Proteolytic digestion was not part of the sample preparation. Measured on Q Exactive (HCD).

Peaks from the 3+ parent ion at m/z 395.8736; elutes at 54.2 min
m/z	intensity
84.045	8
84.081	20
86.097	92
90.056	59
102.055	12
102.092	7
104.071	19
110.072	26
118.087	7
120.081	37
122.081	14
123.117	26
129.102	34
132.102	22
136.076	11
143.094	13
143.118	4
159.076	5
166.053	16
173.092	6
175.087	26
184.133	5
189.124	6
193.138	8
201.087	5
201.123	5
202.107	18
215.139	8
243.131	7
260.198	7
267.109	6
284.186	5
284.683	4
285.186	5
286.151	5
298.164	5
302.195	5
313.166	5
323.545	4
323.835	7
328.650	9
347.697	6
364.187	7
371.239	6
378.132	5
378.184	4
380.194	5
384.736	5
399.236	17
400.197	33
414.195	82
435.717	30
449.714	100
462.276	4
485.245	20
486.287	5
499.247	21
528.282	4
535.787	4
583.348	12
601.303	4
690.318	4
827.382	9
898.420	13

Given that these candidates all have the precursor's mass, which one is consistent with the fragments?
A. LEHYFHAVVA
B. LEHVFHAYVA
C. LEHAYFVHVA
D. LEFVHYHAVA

A
Matched b and y ions by option: 10 for A, 5 for B, 5 for C and 4 for D.

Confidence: very strong
Peak identities: 90.056 (y1), 189.124 (y2), 243.131 (b2), 380.194 (b3), 690.318 (b5), 827.382 (b6), 414.195 (b6++), 898.420 (b7), 449.714 (b7++), 499.247 (b8++), 215.139 (a2), 267.109 (internal-EH), 84.045 (E-H2O immonium), 86.097 (L/I immonium), 102.055 (E immonium), 110.072 (H immonium), 120.081 (F immonium), 136.076 (Y immonium)